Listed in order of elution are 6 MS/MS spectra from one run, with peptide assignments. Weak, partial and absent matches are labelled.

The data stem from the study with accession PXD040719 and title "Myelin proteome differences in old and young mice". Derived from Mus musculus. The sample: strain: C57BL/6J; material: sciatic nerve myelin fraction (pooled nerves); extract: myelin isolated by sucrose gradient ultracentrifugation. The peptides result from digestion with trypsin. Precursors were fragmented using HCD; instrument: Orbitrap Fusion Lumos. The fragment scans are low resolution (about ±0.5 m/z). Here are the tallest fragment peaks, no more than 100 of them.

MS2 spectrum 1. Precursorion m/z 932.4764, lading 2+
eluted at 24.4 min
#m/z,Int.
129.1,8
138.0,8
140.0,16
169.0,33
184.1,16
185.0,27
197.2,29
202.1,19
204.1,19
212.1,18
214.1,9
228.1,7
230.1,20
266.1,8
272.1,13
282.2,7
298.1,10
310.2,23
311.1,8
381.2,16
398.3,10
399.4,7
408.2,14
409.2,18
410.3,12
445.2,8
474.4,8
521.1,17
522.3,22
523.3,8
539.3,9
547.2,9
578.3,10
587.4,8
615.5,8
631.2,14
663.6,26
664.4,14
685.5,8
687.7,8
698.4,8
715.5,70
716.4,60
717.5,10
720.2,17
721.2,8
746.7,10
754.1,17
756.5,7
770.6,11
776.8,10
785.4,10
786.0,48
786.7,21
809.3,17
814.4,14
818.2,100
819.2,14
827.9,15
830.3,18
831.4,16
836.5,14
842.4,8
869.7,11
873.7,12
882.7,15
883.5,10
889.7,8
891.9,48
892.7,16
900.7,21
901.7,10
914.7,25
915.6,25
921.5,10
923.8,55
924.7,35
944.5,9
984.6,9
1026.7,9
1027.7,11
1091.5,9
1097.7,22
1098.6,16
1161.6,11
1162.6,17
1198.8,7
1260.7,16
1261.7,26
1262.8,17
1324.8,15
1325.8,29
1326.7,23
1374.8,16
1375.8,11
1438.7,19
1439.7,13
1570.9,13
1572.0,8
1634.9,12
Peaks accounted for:
578.3	y5
715.5	y6
830.3	y7
1161.6	y10
1324.8	y11
230.1	b2
539.3	b5
129.1	y1-H2O
474.4	y4-NH3
698.4	y6-NH3
212.1	b2-H2O
310.2	b3-NH3
408.2	b4-H2O
409.2	b4-NH3
522.3	b5-NH3
685.5	b6-NH3
756.5	b7-NH3
202.1	a2
398.3	a4
923.8	prec-NH3^2
523.3	b5-NH3 M+1
Putative peptide: QTPVLYAM[Oxidation]LDHSRSTK as its M+1 isotope
Probability correct: 90%
Also possible: none found
Modified residues: oxidation on M8 | Calculated mass: 1861.9356 Da | Bond coverage: 6 of 15 | Residues whose order the peaks leave open: Q1-T2, P3-L5, A7-L9, S12-K16

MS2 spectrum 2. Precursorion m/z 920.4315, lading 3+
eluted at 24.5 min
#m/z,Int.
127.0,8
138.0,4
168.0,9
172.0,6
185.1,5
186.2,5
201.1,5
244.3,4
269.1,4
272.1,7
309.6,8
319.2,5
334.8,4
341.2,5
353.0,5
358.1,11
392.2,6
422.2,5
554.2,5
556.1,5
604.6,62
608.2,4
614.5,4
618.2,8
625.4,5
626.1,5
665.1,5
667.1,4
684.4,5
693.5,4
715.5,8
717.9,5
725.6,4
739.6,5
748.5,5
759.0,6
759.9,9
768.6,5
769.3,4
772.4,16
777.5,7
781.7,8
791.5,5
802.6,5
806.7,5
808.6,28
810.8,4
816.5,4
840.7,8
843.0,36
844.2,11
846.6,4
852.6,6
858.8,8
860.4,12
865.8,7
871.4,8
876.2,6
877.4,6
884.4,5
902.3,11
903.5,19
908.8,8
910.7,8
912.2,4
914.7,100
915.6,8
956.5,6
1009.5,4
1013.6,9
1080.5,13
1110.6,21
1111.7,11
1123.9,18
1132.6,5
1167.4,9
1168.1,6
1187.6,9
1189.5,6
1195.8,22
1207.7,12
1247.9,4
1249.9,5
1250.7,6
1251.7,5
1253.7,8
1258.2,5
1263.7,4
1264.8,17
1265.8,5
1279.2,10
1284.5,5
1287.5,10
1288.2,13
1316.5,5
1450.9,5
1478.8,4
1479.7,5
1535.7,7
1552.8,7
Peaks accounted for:
319.2	y3
618.2	y6
309.6	y6^2
715.5	y7
772.4	y8
422.2	y9^2
956.5	y10
1013.6	y11
1110.6	y12
1207.7	y13
604.6	y13^2
908.8	y20^2
1123.9	y24^2
1167.4	y25^2
1195.8	y26^2
1287.5	y28^2
748.5	b16^2
1552.8	b17
902.3	b20^2
168.0	b2-H2O
1250.7	b14-NH3
1535.7	b17-NH3
1264.8	y14 or b28^2
914.7	prec-H2O^3
1111.7	y12 M+1
1251.7	b14-NH3 M+1
Putative peptide: QGPSGSSGERGPP[Oxidation]GPMGPPGLAGPP[Oxidation]GESGR
Probability correct: 50%
Also possible: QGPSGSSGERGPPGPM[Oxidation]GPPGLAGPP[Oxidation]GESGR, 15%; QGPSGSSGERGPPGP[Oxidation]MGPPGLAGPP[Oxidation]GESGR, 10%

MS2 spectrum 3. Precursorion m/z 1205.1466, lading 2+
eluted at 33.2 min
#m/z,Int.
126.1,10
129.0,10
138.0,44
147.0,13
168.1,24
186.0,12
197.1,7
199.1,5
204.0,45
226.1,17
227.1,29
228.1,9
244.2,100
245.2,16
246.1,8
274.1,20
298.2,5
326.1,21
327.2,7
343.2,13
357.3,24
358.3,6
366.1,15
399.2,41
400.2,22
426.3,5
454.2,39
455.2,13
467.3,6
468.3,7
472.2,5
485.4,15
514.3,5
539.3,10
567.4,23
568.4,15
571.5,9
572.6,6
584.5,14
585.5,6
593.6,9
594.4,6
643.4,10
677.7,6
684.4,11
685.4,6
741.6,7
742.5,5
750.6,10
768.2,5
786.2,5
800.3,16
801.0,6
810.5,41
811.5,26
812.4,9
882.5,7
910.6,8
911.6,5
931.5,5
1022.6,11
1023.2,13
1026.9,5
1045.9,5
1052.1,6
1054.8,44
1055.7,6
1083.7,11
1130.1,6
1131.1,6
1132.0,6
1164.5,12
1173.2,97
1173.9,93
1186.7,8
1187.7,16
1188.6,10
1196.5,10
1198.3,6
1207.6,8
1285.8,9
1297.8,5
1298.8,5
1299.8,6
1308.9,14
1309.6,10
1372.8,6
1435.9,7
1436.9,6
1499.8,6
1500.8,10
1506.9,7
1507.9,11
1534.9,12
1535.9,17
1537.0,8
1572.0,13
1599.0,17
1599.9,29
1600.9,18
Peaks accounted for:
147.0	y1
244.2	y2
357.3	y3
485.4	y4
584.5	y5
810.5	y7
1499.8	y13
750.6	y13^2
1054.8	y18^2
571.5	b5
684.4	b6
910.6	b8
1186.7	b10
1285.8	b11
643.4	b11^2
1372.8	b12
1500.8	b13
1599.9	b14
1083.7	b19^2
129.0	y1-H2O
226.1	y2-H2O
227.1	y2-NH3
467.3	y4-H2O
468.3	y4-NH3
567.4	y5-NH3
274.1	a3
882.5	a8
1196.5	prec-H2O^2
358.3	y3 M+1
585.5	y5 M+1
685.4	b6 M+1
811.5	y7 M+1
911.6	b8 M+1
1600.9	b14 M+1
Putative peptide: VSDIRLPEM[Oxidation]Q[Deamidated]VSQVPEVQLPK
Probability correct: 90%
Also possible: none found
Modified residues: oxidation on M9 and deamidation on Q10 | Calculated mass: 2408.2621 Da | Bond coverage: 14 of 20 | Residues whose order the peaks leave open: V1-D3, I4-R5, P7-E8, M9-Q10, P15-E16

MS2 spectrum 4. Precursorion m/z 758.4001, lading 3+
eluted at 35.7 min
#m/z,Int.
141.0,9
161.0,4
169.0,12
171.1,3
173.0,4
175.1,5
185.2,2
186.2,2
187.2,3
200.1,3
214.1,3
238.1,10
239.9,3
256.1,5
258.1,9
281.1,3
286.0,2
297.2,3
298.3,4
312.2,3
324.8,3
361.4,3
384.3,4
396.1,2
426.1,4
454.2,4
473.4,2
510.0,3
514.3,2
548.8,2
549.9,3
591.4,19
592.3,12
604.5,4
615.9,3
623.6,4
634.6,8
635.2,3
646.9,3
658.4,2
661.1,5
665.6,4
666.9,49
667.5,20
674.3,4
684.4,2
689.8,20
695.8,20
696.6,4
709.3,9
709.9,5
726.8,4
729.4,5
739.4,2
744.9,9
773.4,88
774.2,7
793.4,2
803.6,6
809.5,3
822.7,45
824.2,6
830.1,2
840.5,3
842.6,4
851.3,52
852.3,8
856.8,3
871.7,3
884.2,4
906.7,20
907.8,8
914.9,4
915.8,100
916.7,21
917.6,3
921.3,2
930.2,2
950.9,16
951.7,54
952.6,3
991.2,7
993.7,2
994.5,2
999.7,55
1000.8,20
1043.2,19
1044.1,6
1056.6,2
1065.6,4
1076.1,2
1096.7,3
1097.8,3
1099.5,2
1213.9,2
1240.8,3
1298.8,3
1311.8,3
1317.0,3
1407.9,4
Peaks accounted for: none
Putative peptide: unassigned

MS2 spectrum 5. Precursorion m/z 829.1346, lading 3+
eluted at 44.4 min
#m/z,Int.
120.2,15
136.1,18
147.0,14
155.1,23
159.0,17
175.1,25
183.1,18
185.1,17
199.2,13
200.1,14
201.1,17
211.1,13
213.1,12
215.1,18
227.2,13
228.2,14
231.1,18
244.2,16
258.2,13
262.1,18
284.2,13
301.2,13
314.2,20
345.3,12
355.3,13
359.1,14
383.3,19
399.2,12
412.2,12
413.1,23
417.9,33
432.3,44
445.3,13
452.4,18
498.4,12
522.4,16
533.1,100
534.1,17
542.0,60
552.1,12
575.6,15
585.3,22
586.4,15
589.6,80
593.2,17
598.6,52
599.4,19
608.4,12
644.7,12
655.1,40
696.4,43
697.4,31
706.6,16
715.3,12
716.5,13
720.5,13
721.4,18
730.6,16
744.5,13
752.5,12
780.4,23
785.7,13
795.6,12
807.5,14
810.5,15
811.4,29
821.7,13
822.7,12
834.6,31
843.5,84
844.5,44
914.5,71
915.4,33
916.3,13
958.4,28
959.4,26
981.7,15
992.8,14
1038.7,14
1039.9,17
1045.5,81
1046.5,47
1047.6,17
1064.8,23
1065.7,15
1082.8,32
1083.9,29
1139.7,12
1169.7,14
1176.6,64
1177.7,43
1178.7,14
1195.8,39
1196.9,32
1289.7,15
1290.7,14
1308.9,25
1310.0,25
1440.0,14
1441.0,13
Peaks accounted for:
175.1	y1
262.1	y2
432.3	y4
696.4	y6
843.5	y7
914.5	y8
1045.5	y9
1176.6	y10
1289.7	y11
752.5	y13^2
227.2	b2
383.3	b3
706.6	b6
834.6	b7
417.9	b7^2
981.7	b8
1082.8	b9
542.0	b9^2
1195.8	b10
598.6	b10^2
1308.9	b11
655.1	b11^2
1440.0	b12
720.5	b12^2
821.7	b14^2
244.2	y2-H2O
199.2	a2
355.3	a3
120.2	immonium F
136.1	immonium Y
844.5	y7 M+1
915.4	y8 M+1
1046.5	y9 M+1
1177.7	y10 M+1
1196.9	b10 M+1
1290.7	y11 M+1
1310.0	b11 M+1
1441.0	b12 M+1
Putative peptide: LLRPLLQFTLLMMAFYTGLSR as its M+1 isotope
Probability correct: 99%
Also possible: none found
Modified residues: none | Calculated mass: 2483.3797 Da | Bond coverage: 15 of 20 | Residues whose order the peaks leave open: P4-L6, Y16-T17, G18-L19

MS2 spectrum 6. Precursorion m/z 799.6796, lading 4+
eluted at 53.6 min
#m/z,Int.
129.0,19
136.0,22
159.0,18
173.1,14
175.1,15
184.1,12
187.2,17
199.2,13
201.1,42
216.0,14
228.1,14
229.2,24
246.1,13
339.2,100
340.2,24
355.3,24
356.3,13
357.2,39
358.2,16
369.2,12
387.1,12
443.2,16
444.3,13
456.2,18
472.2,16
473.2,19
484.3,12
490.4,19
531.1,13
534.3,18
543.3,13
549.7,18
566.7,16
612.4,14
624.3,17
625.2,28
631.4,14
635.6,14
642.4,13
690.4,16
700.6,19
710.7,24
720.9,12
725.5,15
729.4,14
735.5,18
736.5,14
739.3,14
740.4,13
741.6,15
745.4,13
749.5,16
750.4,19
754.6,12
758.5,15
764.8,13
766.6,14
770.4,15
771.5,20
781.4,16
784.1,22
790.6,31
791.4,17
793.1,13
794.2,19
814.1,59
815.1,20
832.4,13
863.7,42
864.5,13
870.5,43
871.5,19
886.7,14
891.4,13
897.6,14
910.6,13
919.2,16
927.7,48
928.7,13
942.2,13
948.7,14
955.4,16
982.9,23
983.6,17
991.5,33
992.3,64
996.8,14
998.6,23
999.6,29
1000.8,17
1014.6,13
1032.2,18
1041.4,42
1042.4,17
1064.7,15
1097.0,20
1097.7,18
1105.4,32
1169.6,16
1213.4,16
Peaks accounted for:
175.1	y1
870.5	y8
998.6	y9
749.5	y14^2
814.1	y15^2
863.7	y16^2
927.7	y17^2
991.5	y18^2
1041.4	y19^2
1105.4	y20^2
1169.6	y21^2
357.2	b3
456.2	b4
543.3	b5
642.4	b6
771.5	b7
339.2	b3-H2O
201.1	a2
871.5	y8 M+1
Putative peptide: DLQVSVESQQVQQVEVEATVKPELTAALR as its M+1 isotope
Probability correct: 98%
Also possible: none found
Modified residues: none | Calculated mass: 3193.6830 Da | Bond coverage: 16 of 28 | Residues whose order the peaks leave open: D1-Q3, V16-V20, P22-L28